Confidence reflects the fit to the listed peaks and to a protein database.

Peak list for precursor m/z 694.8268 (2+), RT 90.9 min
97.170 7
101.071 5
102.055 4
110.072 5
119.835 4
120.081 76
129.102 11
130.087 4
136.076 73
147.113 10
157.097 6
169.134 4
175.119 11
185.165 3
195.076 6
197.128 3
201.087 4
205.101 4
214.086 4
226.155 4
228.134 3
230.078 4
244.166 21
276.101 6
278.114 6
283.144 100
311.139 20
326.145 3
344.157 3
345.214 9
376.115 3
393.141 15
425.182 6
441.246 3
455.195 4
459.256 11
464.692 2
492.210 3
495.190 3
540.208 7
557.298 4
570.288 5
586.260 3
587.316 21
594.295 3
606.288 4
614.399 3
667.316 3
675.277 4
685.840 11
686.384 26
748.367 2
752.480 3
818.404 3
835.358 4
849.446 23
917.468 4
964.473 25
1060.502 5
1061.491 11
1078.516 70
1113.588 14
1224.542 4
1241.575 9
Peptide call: FYNDYVQNTPK
Estimated confidence: confident
Other candidates: none in contention
Modified residues: none | Molecular formula: C64H89N15O20 | Monoisotopic mass: 1387.6408 Da | Mass error: -1.3 ppm | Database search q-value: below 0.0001 | Source protein: Dolichyl-diphosphooligosaccharide--protein glycosyltransferase subunit DAD1 (Dad1, Q9VLM5) | Residues: 11-21 | Observed mass: 1387.639 Da
Fragment ions:
Q immonium	101.071
F immonium	120.081
y1-H2O	129.102
y1-NH3	130.087
Y immonium	136.076
y1	147.113
y2-H2O	226.155
internal VQ	228.134
internal ND	230.078
y2	244.166
internal YN	278.114
a2	283.144
b2	311.139
internal QNT-H2O	326.145
internal QNT	344.157
y3	345.214
internal YND	393.141
b3	425.182
y4-H2O	441.246
y4	459.256
internal NDYV	492.210
b4	540.208
y5-NH3	570.288
y5	587.316
y6	686.384
y7	849.446
y8	964.473
y9-H2O	1060.502
y9-NH3	1061.491
y9	1078.516
b10-H2O	1224.542
y10	1241.575

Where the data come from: Organism: Drosophila melanogaster. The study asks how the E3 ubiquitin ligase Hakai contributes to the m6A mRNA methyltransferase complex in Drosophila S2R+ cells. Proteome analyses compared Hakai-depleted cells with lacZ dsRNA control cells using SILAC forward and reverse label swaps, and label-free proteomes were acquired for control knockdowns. The sample: strain: S2R+; material: cells; genotype: control knockdown (lacZ dsRNA). Proteins were proteolysed with trypsin. Note that the data were acquired on Q Exactive Plus with HCD fragmentation.